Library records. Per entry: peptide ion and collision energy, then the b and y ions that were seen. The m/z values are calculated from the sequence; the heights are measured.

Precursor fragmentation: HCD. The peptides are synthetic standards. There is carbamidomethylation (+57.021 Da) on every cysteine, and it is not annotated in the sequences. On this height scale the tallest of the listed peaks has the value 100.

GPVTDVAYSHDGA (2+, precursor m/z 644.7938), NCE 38
pk 155.081 100.00 (b2)
pk 254.150 14.51 (b3)
pk 355.198 5.91 (b4)
pk 399.162 40.23 (y4)
pk 470.225 3.26 (b5)
pk 486.194 34.18 (y5)
pk 640.330 2.51 (b7)
pk 649.258 14.82 (y6)
pk 720.295 15.71 (y7)
pk 819.363 8.08 (y8)
pk 934.390 5.13 (y9)
pk 1035.438 10.85 (y10)
pk 1134.506 2.19 (y11)

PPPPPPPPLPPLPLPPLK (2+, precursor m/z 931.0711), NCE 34
pk 147.113 12.93 (y1)
pk 195.113 39.87 (b2)
pk 260.197 5.80 (y2)
pk 292.166 7.51 (b3)
pk 357.250 26.95 (y3)
pk 454.302 100.00 (y4)
pk 486.318 5.12 (y9^2+)
pk 591.386 5.13 (y11^2+)
pk 639.913 34.03 (y12^2+)
pk 664.439 6.72 (y6)
pk 688.439 36.16 (y13^2+)
pk 736.966 46.41 (y14^2+)
pk 785.492 21.33 (y15^2+)
pk 834.018 17.15 (y16^2+)
pk 874.576 5.25 (y8)
pk 882.545 3.65 (y17^2+)
pk 971.629 13.62 (y9)
pk 1181.766 7.72 (y11)
pk 1278.818 15.17 (y12)
pk 1375.871 13.66 (y13)
pk 1472.924 12.35 (y14)

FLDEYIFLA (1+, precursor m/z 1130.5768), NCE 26
pk 203.139 3.27 (y2)
pk 261.160 27.27 (b2)
pk 350.207 3.21 (y3)
pk 376.187 28.47 (b3)
pk 463.292 1.77 (y4)
pk 505.229 37.57 (b4)
pk 626.355 1.79 (y5)
pk 668.293 100.00 (b5)
pk 781.377 65.33 (b6)
pk 928.445 38.60 (b7)
pk 1041.529 8.16 (b8)

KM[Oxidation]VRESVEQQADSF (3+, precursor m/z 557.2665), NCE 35
pk 166.086 100.00 (y1)
pk 253.118 48.29 (y2)
pk 266.157 3.90 (b4^2+)
pk 276.138 2.29 (b2)
pk 330.679 0.89 (b5^2+)
pk 374.195 3.16 (b6^2+)
pk 423.729 15.23 (b7^2+)
pk 488.250 29.52 (b8^2+)
pk 531.307 0.96 (b4)
pk 552.279 38.18 (b9^2+)
pk 616.309 21.77 (b10^2+)
pk 651.827 7.70 (b11^2+)
pk 660.350 2.23 (b5)
pk 709.341 10.69 (b12^2+)
pk 747.382 2.65 (b6)
pk 752.857 1.69 (b13^2+)
pk 846.450 5.75 (b7)
pk 975.493 9.28 (b8)
pk 1103.551 5.42 (b9)